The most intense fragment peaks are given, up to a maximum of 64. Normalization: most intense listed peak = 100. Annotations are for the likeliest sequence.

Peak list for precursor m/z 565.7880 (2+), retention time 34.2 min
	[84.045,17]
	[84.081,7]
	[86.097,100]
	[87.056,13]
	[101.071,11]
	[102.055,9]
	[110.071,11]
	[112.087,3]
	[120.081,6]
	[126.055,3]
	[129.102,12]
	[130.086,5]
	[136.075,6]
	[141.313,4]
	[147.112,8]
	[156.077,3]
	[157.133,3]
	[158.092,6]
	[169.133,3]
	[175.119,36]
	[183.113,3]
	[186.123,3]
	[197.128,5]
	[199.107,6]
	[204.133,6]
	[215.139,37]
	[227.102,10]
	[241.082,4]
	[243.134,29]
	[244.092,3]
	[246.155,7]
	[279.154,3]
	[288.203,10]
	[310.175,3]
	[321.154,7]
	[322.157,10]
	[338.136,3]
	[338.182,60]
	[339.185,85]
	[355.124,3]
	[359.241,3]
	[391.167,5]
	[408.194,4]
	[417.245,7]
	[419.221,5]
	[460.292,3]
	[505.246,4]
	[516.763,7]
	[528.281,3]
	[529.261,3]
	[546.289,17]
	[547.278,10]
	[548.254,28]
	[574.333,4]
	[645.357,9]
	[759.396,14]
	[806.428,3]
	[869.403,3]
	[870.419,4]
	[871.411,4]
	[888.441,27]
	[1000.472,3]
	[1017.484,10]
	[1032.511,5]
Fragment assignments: y1 at 175.119; y2 at 288.203; y3 at 417.245; y4 at 546.289; y5 at 645.357; y6 at 759.396; y7 at 888.441; y8 at 1017.484; b2 at 243.134; y1-NH3 at 158.092; y4-H2O at 528.281; y4-NH3 at 529.261; y7-NH3 at 871.411; a2 at 215.139; int EN at 244.092; imm. E-H2O at 84.045; imm. L/I at 86.097; imm. N at 87.056; imm. E at 102.055; imm. R-NH3 at 112.087
Leading candidate: IEENVEELR
Estimated confidence: confident, 99%
Elemental formula: C47H79N13O19
Theoretical neutral mass: 1129.5615 Da
Mass error: -0.1 ppm
Bond coverage: 8 of 8
Source protein: Apolipoprotein A-IV (APOA4, Q32PJ2)
Position in protein: 212-220
Protein's organism: Bos taurus

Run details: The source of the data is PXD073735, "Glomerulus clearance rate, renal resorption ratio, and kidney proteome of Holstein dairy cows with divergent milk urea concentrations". The sample analysed here came from Bos taurus. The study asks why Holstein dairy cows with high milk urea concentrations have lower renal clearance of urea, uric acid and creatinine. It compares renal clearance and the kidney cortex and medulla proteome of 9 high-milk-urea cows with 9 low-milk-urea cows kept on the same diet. Conditions of this sample: strain: German Holstein; material: kidney cortex and medulla; medium: total mixed ration, 15% crude protein. The protease here was trypsin. Instrument = Q Exactive HF.